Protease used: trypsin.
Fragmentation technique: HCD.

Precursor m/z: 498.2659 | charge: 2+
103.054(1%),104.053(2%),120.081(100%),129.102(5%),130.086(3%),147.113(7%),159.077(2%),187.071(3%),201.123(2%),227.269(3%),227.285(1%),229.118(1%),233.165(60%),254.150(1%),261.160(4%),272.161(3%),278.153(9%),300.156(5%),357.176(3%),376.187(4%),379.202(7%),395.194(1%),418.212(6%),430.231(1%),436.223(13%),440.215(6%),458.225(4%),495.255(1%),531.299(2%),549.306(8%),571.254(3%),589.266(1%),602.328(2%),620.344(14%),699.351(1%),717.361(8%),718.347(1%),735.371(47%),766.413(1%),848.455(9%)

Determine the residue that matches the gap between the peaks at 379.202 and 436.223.
Spacing 57.021 -> glycine (G), residue mass 57.021.

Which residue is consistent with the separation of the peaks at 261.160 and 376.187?
Here the gap is 115.027, a match for aspartate (D) with its residue mass of 115.027.

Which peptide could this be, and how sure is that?
FIDALGTMK
Chance of being right: 99%

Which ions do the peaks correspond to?
120.08 [immonium F], 233.17 [a2], 735.37 [y7], 620.34 [y6], 436.22 [y4], 278.15 [y2], 848.46 [y8], 549.31 [y5], 717.36 [y7-H2O], 147.11 [y1], 379.20 [y3], 418.21 [y4-H2O], 129.10 [y1-H2O], 300.16 [IDA internal], 261.16 [b2], 376.19 [b3], 187.07 [DA internal], 357.18 [DALG internal], 272.16 [LGT internal], 130.09 [y1-NH3], 201.12 [ID-CO internal], 104.05 [immonium M], 531.30 [y5-H2O], 159.08 [GT internal], 602.33 [y6-H2O], 229.12 [ID internal], 254.15 [LGT-H2O internal], 718.35 [y7-NH3]